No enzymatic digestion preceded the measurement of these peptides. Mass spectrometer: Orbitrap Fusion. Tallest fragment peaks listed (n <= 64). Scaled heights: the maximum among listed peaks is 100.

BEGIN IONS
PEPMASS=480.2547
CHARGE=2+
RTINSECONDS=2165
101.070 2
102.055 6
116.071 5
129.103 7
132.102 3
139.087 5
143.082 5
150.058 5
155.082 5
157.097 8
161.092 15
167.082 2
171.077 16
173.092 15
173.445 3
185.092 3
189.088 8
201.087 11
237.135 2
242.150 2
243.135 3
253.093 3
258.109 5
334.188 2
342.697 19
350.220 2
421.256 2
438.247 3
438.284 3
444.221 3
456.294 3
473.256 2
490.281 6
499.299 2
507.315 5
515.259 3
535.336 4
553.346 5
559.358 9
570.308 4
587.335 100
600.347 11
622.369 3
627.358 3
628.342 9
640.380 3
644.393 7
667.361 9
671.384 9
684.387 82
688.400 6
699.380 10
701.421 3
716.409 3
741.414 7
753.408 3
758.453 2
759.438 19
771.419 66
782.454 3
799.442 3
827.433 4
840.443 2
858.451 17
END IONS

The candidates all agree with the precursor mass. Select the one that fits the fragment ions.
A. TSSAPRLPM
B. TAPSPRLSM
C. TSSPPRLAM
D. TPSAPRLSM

TSSPPRLAM, candidate C.

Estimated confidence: 99%
Marked peaks:
m/z 150.058: y1
m/z 157.097: int. SP-CO
m/z 161.092: a2
m/z 167.082: int. SP-H2O
m/z 171.077: b2-H2O
m/z 185.092: int. SP
m/z 189.088: b2
m/z 258.109: b3-H2O
m/z 342.697: y6++
m/z 438.247: int. SPPR
m/z 438.284: int. PRLA
m/z 473.256: y4-NH3
m/z 490.281: y4
m/z 535.336: int. PPRLA
m/z 570.308: y5-NH3
m/z 587.335: y5
m/z 667.361: y6-NH3
m/z 684.387: y6
m/z 753.408: y7-H2O
m/z 771.419: y7
m/z 840.443: y8-H2O
m/z 858.451: y8